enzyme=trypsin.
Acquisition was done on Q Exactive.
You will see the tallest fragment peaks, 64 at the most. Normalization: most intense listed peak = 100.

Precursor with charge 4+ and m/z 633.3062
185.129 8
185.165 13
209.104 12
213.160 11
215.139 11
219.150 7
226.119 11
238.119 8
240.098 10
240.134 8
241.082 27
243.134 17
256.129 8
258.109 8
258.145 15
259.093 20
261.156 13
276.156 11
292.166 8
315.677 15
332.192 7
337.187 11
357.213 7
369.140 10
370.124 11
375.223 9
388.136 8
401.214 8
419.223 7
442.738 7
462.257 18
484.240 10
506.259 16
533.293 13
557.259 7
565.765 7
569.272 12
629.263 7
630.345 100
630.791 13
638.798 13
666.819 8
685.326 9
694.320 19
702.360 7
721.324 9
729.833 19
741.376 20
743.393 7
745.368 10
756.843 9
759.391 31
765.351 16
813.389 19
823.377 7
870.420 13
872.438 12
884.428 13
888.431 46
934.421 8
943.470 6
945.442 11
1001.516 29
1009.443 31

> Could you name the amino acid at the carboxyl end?
Lysine (K)

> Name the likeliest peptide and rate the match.
KVEKEEEEEEQAAIEEPASVEK (almost certain)

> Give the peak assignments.
  276.156 y2
  375.223 y3
  462.257 y4
  533.293 y5
  630.345 y6
  315.677 y6 2+
  759.391 y7
  888.431 y8
  1001.516 y9
  357.213 b3
  743.393 b6
  872.438 b7
  565.765 b9 2+
  694.320 b11 2+
  729.833 b12 2+
  765.351 b13 2+
  258.145 y2-H2O
  741.376 y7-H2O
  870.420 y8-H2O
  721.324 b12-NH3 2+
  756.843 b13-NH3 2+
  185.129 internal-AI
  215.139 internal-IE-CO
  238.119 internal-PAS-H2O
  240.098 internal-EQ-H2O
  241.082 internal-EE-H2O
  243.134 internal-IE
  256.129 internal-PAS
  258.109 internal-EQ
  259.093 internal-EE
  370.124 internal-EEE-H2O
  388.136 internal-EEE
  484.240 internal-PASVE

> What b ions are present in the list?
b3, b6, b7, b9, b11, b12 and b13.

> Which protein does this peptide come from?
'Keratin, type II cytoskeletal 8' (KRT8, E6ZFH1), residues 520 to 541.